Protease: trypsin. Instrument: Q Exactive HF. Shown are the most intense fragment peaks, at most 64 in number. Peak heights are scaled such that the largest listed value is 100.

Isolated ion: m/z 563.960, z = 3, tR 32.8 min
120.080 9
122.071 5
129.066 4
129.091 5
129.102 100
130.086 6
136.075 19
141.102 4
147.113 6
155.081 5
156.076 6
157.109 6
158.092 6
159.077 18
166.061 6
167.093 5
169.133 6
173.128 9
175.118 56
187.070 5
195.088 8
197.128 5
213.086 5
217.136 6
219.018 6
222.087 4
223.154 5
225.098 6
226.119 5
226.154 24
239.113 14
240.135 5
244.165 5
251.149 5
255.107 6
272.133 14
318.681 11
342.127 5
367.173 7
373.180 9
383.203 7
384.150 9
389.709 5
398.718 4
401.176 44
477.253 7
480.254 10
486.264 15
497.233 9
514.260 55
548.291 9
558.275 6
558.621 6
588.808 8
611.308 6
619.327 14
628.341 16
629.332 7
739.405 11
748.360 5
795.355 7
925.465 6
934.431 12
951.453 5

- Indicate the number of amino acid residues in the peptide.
  The peptide is 14 residues long.

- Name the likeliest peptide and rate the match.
  RDELPKGEEAAYRR (0.99)

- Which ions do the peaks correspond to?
  y1 (175.118) | y5^2+ (318.681) | y6^2+ (383.203) | y8 (951.453) | y10^2+ (588.808) | b2 (272.133) | b3 (401.176) | b4 (514.260) | b5 (611.308) | b6 (739.405) | b7^2+ (398.718) | b8 (925.465) | y1-H2O (157.109) | y1-NH3 (158.092) | y3-NH3 (477.253) | y4-NH3 (548.291) | y5-NH3 (619.327) | y6-NH3 (748.360) | y8-NH3 (934.431) | b2-NH3 (255.107) | b3-NH3 (384.150) | b4-NH3 (497.233) | b7-H2O^2+ (389.709) | a3 (373.180) | a4 (486.264) | p-NH3^3+ (558.275) | int GE-CO (159.077) | int GE (187.070) | int PK (226.154) | Y immonium (136.075)